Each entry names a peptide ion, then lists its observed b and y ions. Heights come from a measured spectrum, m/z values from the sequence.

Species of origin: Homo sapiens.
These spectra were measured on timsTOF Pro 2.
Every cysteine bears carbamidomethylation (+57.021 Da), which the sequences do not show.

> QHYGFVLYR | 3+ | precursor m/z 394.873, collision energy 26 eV
550.335   9999 <y4>
266.125   7314 <b2>
451.266   6181 <y3>
486.210   4875 <b4>
338.182   4028 <y2>
317.143   3781 <b5 2+>
423.219   3357 <b7 2+>
429.188   3144 <b3>
917.488   3110 <y7>
527.777   2473 <y8 2+>
754.425   1802 <y6>
633.278   1661 <b5>
697.403   1413 <y5>
732.346   1307 <b6>

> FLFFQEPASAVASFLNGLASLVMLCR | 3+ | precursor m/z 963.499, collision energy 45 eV
448.234   9999 <y3>
335.150   8598 <y2>
261.160   7455 <b2>
678.343   6752 <y5>
949.496   6489 <y8>
579.274   6142 <y4>
878.459   5175 <y7>

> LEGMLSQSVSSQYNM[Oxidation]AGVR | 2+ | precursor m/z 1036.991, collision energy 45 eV
759.371   9999 <b7>
431.196   8749 <b4>
544.280   8193 <b5>
331.209   7221 <y3>
1119.535   6806 <b11>
1041.478   6386 <y9>
945.471   4443 <b9>

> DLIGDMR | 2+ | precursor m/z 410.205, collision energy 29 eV
306.159   9999 <y2>
591.292   9604 <y5>
704.376   5180 <y6>
478.208   3425 <y4>
421.186   2817 <y3>

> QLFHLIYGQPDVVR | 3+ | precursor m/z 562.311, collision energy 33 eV
585.336   9999 <y5>
376.726   6254 <b6 2+>
752.445   5063 <b6>
770.416   4426 <y7>
488.283   3659 <y4>
526.277   3235 <b4>
639.361   3022 <b5>
915.509   2553 <b7>
933.479   1744 <y8>
972.530   1701 <b8>

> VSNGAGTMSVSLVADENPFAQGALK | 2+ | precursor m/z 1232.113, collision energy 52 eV
388.255   9999 <y4>
1518.710   8759 <b16>
1104.535   8232 <b12>
486.231   7787 <b6>
831.472   7524 <y8>
587.278   6723 <b7>
1559.806   6547 <y15>
805.351   6371 <b9>
904.419   5927 <b10>
1260.622   5663 <y12>
1074.558   5488 <y10>
516.314   5400 <y5>
1472.774   4868 <y14>
1189.585   4602 <y11>
1203.604   4248 <b13>
429.209   3982 <b5>
945.515   3628 <y9>
1274.641   3540 <b14>
718.319   3452 <b8>
1359.690   3008 <y13>

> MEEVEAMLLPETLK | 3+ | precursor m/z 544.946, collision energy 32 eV
689.281   9999 <b6>
489.201   7153 <b4>
944.549   6386 <y8>
390.133   5556 <b3>
587.340   4860 <y5>
261.090   3957 <b2>
700.424   3889 <y6>
618.244   1528 <b5>

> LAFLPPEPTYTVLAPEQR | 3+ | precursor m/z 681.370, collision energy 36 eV
600.310   9999 <y5>
799.415   9379 <y14 2+>
332.197   8671 <b3>
529.273   6904 <y4>
768.429   5043 <b7>
713.394   4160 <y6>
1129.593   3806 <b10>

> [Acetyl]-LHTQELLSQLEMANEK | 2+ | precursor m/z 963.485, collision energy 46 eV
394.208   9999 <b3>
964.510   8070 <b8>
461.235   7157 <y4>
834.403   6699 <y7>
877.478   6699 <b7>
1049.493   6420 <y9>
764.394   5595 <b6>
1092.568   4311 <b9>
962.461   3852 <y8>
1465.736   1651 <b12>
651.310   826 <b5>

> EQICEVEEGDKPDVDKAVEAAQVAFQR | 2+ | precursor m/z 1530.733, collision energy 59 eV
303.178   9999 <y2>
1189.468   7587 <b10>
890.484   6664 <y8>
1017.419   6664 <b8>
1189.632   6093 <y11>
1317.727   3794 <y12>
620.352   3562 <y5>
759.334   1034 <b6>
1074.441   1034 <b9>